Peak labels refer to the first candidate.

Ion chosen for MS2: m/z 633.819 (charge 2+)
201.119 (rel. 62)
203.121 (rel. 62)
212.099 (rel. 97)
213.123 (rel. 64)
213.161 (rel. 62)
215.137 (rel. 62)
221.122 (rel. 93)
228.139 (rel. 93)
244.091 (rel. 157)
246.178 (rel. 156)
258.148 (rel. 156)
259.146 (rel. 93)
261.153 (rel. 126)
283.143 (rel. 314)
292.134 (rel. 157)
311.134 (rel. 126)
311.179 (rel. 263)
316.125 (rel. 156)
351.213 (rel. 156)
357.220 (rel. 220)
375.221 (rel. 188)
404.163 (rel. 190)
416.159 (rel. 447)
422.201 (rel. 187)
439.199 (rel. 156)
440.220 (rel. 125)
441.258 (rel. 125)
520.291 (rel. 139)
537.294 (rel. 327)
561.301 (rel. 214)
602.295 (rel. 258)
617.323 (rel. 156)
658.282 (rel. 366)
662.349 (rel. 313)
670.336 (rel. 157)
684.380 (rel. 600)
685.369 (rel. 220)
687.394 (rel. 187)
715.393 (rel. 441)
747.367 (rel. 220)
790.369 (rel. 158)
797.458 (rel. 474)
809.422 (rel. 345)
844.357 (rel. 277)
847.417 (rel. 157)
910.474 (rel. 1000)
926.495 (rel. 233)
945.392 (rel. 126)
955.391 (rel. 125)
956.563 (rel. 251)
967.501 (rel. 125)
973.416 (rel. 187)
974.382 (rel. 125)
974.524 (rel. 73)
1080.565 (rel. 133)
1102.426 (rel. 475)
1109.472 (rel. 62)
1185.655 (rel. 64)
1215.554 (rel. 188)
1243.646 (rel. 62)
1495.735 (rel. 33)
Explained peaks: 375.221 y3 +VEK, 561.301 y4 +W, 662.349 y5 +T, 809.422 y6 +F, 910.474 y7 +T, 1080.565 y9 +GI, 244.091 b3 +EGG, 258.148 y2-H2O, 357.220 y3-H2O, 440.220 b5-H2O
First choice: EGGITFTWVEK, probability 99%
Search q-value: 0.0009
Observed mass: 1265.623 Da

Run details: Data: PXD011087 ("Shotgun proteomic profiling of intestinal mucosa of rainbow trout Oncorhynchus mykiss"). Material from Oncorhynchus mykiss was analysed. Experimental condition: material: posterior intestinal mucosa; treatment: mock exposure (sterile tryptic soya broth); time: 3 days post exposure; extract: FASP tryptic digest. Peptides were produced with trypsin as the protease. The mass spectrometer was TripleTOF 5600.